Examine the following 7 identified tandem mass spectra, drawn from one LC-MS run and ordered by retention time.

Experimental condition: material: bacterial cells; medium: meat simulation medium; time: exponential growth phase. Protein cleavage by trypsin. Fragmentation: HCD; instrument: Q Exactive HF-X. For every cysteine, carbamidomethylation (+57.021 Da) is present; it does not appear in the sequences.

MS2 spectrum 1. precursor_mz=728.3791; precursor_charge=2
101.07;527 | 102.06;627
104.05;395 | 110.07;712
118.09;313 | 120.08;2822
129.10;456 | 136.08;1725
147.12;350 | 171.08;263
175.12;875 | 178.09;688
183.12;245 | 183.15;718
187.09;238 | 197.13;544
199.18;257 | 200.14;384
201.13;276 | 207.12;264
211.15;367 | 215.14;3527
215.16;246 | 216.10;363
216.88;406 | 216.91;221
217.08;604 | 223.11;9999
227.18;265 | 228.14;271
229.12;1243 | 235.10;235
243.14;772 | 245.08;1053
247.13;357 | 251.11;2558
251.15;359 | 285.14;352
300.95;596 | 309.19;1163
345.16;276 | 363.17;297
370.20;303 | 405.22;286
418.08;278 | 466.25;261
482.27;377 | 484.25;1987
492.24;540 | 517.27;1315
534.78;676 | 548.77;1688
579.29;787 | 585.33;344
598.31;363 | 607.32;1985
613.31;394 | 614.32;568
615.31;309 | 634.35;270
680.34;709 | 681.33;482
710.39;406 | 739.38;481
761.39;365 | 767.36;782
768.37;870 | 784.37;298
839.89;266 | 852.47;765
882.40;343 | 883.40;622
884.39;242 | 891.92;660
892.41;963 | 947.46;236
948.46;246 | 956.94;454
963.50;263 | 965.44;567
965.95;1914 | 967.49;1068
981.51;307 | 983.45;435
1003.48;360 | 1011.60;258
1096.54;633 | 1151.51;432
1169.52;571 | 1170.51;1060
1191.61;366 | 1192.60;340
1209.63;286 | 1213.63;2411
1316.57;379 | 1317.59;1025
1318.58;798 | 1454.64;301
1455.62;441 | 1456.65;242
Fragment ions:
y1	118.09
y2	247.13
y8	1003.48
y10	1213.63
y10++	607.32
b2	243.14
b7	852.47
b8	981.51
b10	1209.63
y2-H2O	229.12
y10-H2O++	598.31
b8-H2O	963.50
b10-H2O	1191.61
b10-NH3	1192.60
a1	102.06
a2	215.14
ID: EIPLNREEIDEV (strong); else EIPLNREEDIEV (very weak)
PTMs: none
Matched intensity: 19%
Stretches of unproven order: E1-I2, P3-L4, N5-E7, I9-D10

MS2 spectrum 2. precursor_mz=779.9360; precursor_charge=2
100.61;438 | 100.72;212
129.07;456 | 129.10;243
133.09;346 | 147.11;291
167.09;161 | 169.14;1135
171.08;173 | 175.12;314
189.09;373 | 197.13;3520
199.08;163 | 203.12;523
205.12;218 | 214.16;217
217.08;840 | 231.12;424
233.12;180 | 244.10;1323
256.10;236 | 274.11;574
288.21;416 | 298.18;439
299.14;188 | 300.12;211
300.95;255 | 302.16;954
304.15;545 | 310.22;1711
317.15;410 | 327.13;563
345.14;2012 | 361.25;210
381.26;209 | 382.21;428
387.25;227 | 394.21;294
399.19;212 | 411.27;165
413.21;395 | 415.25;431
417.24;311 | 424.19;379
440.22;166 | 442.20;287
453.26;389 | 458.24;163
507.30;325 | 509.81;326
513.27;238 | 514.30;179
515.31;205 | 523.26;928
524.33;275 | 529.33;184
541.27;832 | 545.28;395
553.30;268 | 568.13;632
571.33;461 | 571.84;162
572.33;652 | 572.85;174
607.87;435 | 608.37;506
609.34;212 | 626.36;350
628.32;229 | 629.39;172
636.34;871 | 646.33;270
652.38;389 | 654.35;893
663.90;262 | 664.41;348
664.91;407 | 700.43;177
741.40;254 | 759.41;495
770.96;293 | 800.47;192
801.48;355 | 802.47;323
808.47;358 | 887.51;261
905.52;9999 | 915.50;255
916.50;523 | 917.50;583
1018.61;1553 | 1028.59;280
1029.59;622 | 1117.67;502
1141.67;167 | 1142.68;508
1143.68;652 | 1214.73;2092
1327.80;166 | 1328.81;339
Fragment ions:
y1	147.11
y3	361.25
y5	652.38
y7	808.47
y8	905.52
y8++	453.26
y9	1018.61
y9++	509.81
y10	1117.67
y11	1214.73
y11++	607.87
b2	129.07
b3	244.10
b4	345.14
b5	442.20
b6	541.27
b7	654.35
y1-H2O	129.10
y8-H2O	887.51
b4-H2O	327.13
b5-H2O	424.19
b6-H2O	523.26
b7-H2O	636.34
a4	317.15
a6	513.27
a7	626.36
int(PV-CO)	169.14
int(DT-CO)	189.09
int(PV)	197.13
int(DT-H2O)	199.08
int(DT)	217.08
int(GDT-H2O)	256.10
int(GDT)	274.11
int(TPV)	298.18
int(PVI)	310.22
int(PGVQ)	382.21
int(TPVI)	411.27
int(DTPV)	413.21
int(PGVQY)	545.28
int(PGVQYT)	646.33
ID: AGDTPVIPGVQYTLK (very strong)
PTMs: none
Matched intensity: 65%
Protein match: Penicillin-binding protein (CKN69_01585, A0A7Z8D0D1)
Stretches of unproven order: A1-G2, G9-V10, Q11-Y12, T13-L14
Likely also present: MVAILLDTKGPEIR [z=2] - y1 175.12, b2 231.12, y2 288.21, b3 302.16, b4 415.25, y4 514.30, y5 571.33, y7 800.47, y8 915.50, y9 1028.59, y10 1141.67

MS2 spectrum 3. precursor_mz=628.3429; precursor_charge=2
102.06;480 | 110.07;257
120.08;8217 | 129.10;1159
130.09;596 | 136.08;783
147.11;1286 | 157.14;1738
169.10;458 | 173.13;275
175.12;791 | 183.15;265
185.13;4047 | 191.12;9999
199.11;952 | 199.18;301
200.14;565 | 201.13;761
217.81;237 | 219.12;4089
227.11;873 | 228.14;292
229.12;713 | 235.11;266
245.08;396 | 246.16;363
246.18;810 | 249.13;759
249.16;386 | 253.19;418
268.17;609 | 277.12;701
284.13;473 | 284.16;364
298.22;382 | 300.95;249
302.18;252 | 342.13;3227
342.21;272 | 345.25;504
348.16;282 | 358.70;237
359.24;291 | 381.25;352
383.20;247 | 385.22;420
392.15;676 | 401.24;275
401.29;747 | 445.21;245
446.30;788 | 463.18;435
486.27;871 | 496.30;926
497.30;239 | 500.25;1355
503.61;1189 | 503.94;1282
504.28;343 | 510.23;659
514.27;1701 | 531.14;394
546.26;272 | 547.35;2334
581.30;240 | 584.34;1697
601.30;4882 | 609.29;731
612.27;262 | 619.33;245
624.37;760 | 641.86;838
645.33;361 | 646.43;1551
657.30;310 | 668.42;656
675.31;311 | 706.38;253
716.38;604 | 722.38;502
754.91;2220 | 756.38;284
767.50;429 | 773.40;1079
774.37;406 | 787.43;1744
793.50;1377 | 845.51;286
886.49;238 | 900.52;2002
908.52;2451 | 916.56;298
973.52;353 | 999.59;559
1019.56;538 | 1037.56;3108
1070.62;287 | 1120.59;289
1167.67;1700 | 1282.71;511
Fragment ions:
y1	147.11
y2	246.18
y3	345.25
y4	446.30
y5	547.35
y6	646.43
y7	793.50
y8	908.52
y9	1037.56
b2	219.12
b3	348.16
y1-H2O	129.10
y1-NH3	130.09
y9-H2O	1019.56
a2	191.12
prec-H2O++	619.33
int(VTT-H2O)	284.16
int(VTT)	302.18
int(FED)	392.15
imm. E	102.06
imm. F	120.08
ID: AFEDFVTTVVK (very strong)
PTMs: none
Matched intensity: 41%
Protein match: DUF5085 domain-containing protein (CKN69_01130, A0A2R7ZYY5)
Stretches of unproven order: A1-F2

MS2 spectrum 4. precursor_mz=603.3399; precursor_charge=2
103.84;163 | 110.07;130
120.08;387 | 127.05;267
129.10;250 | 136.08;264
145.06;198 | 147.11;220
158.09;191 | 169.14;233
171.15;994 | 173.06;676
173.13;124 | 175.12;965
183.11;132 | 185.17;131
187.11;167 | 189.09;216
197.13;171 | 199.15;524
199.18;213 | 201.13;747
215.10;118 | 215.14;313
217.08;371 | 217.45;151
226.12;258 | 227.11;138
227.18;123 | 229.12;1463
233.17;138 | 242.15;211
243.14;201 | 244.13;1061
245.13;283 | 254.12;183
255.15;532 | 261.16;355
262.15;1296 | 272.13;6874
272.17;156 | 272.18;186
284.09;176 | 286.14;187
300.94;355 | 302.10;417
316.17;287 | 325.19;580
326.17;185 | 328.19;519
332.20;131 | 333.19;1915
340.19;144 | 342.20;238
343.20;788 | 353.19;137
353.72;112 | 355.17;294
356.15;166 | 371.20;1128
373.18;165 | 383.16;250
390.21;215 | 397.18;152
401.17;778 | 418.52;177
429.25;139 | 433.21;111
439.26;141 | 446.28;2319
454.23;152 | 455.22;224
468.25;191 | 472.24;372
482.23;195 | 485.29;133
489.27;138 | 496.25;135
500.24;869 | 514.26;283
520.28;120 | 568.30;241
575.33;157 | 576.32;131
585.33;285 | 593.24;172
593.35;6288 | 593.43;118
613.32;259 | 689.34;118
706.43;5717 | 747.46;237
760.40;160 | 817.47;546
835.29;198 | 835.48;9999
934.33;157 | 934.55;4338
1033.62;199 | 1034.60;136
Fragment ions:
y1	175.12
y2	262.15
y3	333.19
y4	446.28
y5	593.35
y6	706.43
y6++	353.72
y7	835.48
y8	934.55
y9	1033.62
b2	173.06
b3	272.13
b4	371.20
b5	500.24
b6	613.32
b7	760.40
y1-NH3	158.09
y2-NH3	245.13
y3-NH3	316.17
y4-NH3	429.25
y5-H2O	575.33
y5-NH3	576.32
y7-H2O	817.47
b3-H2O	254.12
b4-H2O	353.19
b5-H2O	482.23
a2	145.06
a3	244.13
a4	343.20
a5	472.24
a6	585.33
int(VV-CO)	171.15
int(DV-CO)	187.11
int(VV)	199.15
int(VE-CO)	201.13
int(DV)	215.10
int(EI-CO)	215.14
int(VE)	229.12
int(IF-CO)	233.17
int(EI)	243.14
int(IF)	261.16
int(VVE)	328.19
int(FLA)	332.20
int(VEI)	342.20
int(EIF)	390.21
int(VEIF)	489.27
imm. F	120.08
ID: GDVVEIFLASR (very strong)
PTMs: none
Matched intensity: 83%
Stretches of unproven order: G1-D2

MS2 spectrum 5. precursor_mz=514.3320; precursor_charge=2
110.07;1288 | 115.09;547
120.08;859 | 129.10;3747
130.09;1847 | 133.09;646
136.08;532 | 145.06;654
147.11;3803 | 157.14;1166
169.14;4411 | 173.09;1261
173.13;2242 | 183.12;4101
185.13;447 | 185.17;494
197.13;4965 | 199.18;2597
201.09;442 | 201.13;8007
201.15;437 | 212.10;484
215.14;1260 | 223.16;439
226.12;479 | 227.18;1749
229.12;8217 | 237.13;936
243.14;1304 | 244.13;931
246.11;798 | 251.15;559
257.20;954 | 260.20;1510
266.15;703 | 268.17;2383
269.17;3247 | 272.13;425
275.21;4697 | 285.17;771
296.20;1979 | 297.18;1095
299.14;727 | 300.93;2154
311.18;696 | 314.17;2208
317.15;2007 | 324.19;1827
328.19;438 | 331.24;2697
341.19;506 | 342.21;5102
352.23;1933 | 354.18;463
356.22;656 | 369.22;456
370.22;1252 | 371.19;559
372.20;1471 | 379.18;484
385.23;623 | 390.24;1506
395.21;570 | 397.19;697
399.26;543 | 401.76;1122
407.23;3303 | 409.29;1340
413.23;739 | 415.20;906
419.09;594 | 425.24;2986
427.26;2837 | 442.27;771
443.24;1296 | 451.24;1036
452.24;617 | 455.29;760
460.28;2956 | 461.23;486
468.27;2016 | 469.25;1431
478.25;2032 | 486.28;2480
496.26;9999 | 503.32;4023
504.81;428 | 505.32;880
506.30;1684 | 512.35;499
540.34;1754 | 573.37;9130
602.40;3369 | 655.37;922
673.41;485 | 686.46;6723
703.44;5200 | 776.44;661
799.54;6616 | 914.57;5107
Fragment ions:
y1	147.11
y2	260.20
y3	331.24
y4	460.28
y5	573.37
y6	686.46
y7	799.54
y8	914.57
b2	229.12
b3	342.21
b4	455.29
y1-H2O	129.10
y1-NH3	130.09
y4-H2O	442.27
b3-H2O	324.19
a2	201.13
int(IEA)	314.17
int(LIE)	356.22
int(LIEA)	427.26
ID: LDLLIEALK (very strong)
PTMs: none
Matched intensity: 38%
Protein match: Glycosyl transferase family 1 (CKN69_01955, A0A2R7ZYX0)
Stretches of unproven order: none

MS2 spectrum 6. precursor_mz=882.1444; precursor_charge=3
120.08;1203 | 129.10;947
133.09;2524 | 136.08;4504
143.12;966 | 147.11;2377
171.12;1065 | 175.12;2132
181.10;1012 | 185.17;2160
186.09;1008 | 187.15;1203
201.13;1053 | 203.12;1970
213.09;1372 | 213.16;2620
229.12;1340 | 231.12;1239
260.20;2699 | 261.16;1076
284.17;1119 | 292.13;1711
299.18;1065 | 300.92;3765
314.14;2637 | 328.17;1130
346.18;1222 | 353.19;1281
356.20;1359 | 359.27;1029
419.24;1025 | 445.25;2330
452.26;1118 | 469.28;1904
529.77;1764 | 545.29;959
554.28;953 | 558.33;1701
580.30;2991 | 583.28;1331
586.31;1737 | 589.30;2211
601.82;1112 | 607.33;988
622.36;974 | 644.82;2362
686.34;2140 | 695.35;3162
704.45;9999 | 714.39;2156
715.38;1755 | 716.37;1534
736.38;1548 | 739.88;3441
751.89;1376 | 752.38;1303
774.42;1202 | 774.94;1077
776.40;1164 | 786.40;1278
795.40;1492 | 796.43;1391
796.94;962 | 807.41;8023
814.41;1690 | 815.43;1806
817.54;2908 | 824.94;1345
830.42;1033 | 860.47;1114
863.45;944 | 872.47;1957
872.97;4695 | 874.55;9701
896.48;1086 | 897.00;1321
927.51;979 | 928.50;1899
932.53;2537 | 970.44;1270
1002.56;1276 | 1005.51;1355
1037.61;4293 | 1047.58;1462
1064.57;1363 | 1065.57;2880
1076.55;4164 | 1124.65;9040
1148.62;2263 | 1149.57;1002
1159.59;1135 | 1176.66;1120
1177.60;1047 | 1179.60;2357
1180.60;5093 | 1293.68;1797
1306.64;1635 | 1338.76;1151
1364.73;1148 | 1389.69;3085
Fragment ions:
y1	147.11
y2	260.20
y3	359.27
y6	704.45
y8	874.55
y9	1037.61
y10	1124.65
y12	1338.76
b2	229.12
b5	607.33
b6	736.38
b7	807.41
b9	1005.51
b10	1076.55
b11	1177.60
b11++	589.30
b12	1306.64
y1-H2O	129.10
b10-H2O++	529.77
b11-H2O	1159.59
b11-H2O++	580.30
b12-H2O++	644.82
b13-H2O	1389.69
b13-H2O++	695.35
b14-H2O++	751.89
b14-NH3++	752.38
b15-H2O++	795.40
a2	201.13
int(PTF-H2O)	328.17
int(PTF)	346.18
int(PTFV)	445.25
int(PTFVL)	558.33
imm. F	120.08
imm. Y	136.08
ID: DLIHQEAPTATETISYGIPTFVLK (very strong)
PTMs: none
Matched intensity: 46%
Protein match: YdhG-like domain-containing protein (CKN69_03200, A0A7Z8CZT5)
Stretches of unproven order: D1-L2, I3-Q5, P8-T9, T13-I14, G17-I18, P19-F21

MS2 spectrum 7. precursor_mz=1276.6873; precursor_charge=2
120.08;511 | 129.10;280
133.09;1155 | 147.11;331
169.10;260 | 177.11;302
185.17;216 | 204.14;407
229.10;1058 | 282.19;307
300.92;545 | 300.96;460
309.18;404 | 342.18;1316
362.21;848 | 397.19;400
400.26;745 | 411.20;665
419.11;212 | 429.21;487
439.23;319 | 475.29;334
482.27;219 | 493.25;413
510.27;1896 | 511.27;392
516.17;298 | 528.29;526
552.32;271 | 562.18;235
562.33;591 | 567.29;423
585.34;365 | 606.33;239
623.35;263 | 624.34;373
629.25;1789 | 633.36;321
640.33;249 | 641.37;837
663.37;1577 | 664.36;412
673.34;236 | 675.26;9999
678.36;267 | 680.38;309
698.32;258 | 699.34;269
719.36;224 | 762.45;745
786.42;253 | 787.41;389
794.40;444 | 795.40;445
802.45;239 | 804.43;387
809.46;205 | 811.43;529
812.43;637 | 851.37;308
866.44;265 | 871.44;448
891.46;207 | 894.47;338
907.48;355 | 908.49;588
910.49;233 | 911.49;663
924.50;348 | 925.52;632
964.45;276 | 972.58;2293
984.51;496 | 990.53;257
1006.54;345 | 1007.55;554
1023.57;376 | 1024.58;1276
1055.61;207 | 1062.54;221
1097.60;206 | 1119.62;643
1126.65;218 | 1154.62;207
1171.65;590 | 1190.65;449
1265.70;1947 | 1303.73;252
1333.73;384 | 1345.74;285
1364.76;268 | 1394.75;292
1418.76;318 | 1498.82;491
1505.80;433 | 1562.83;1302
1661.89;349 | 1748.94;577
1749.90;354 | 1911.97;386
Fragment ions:
y1	147.11
y3	362.21
y4	475.29
y5	562.33
y6	663.37
y7	762.45
y9	972.58
y10	1119.62
y11	1190.65
y12	1303.73
y13	1418.76
y14	1505.80
y15	1562.83
y16	1661.89
y17	1748.94
y18	1911.97
b2	229.10
b3	342.18
b4	429.21
b5	528.29
b6	641.37
b7	804.43
b8	891.46
b9	990.53
y1-H2O	129.10
y15-CH4SO	1498.82
y17-NH3++	866.44
y21-NH3++	1097.60
b4-H2O	411.20
b5-H2O	510.27
b6-H2O	623.35
b6-NH3	624.34
b7-H2O	786.42
b7-NH3	787.41
ID: NNISVIYSVGSDLAM(+15.99)PIVTSISQK (very strong)
PTMs: oxidation on M15
Matched intensity: 36%
Protein match: Carbamoyl-phosphate synthase small subunit (CKN69_01940, A0A5F0MX12)
Stretches of unproven order: P16-I17, S22-Q23